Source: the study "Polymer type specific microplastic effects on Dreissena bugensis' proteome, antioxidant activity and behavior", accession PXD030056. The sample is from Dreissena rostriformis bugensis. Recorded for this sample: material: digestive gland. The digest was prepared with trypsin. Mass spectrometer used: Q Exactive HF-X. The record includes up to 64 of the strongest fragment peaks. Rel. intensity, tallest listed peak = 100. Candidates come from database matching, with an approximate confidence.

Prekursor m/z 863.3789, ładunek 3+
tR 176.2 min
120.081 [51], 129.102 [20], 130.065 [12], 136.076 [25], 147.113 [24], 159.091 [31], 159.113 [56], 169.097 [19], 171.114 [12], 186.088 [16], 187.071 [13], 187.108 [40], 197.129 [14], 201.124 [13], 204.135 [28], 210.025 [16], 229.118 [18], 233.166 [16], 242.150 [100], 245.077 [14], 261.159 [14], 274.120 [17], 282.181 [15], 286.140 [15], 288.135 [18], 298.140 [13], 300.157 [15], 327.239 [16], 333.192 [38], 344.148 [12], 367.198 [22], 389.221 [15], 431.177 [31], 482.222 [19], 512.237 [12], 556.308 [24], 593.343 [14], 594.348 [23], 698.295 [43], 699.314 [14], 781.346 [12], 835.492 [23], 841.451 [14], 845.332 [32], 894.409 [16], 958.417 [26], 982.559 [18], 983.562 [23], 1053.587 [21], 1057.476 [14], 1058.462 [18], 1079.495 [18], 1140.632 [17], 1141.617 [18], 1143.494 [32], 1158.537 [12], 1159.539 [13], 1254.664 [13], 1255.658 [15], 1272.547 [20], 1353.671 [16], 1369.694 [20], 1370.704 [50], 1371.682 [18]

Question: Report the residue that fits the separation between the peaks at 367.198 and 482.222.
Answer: The distance between the peaks is 115.024, which fits the residue mass of aspartate (D), 115.027.

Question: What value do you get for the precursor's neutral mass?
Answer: 2587.115 Da, i.e. (m/z − 1.00728) × 3.

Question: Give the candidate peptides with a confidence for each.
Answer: SVEDVESWLGDVEGQLM(+15.99)SEDYGK
Probability correct: 0.99

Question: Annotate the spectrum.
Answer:
* 159.113 = a2
* 698.295 = y6
* 187.108 = b2
* 845.332 = y7
* 1143.494 = y10
* 431.177 = b4
* 159.091 = imm(W)
* 204.135 = y2
* 958.417 = y8
* 136.076 = imm(Y)
* 147.113 = y1
* 367.198 = y3
* 129.102 = y1-H2O
* 1272.547 = y11
* 482.222 = y4
* 169.097 = b2-H2O
* 1079.495 = y19++
* 286.140 = int LGD
* 298.140 = b3-H2O
* 512.237 = b5-H2O

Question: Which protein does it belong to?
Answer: SH3 domain-containing protein (DPMN_194384, A0A9D3XYY4, Dreissena polymorpha), residues 289 to 311 (other genes whose proteins hold it: 1).

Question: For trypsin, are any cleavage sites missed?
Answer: No missed cleavages.

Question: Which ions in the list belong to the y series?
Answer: y1, y2, y3, y4, y6, y7, y8, y10, y11 and y19.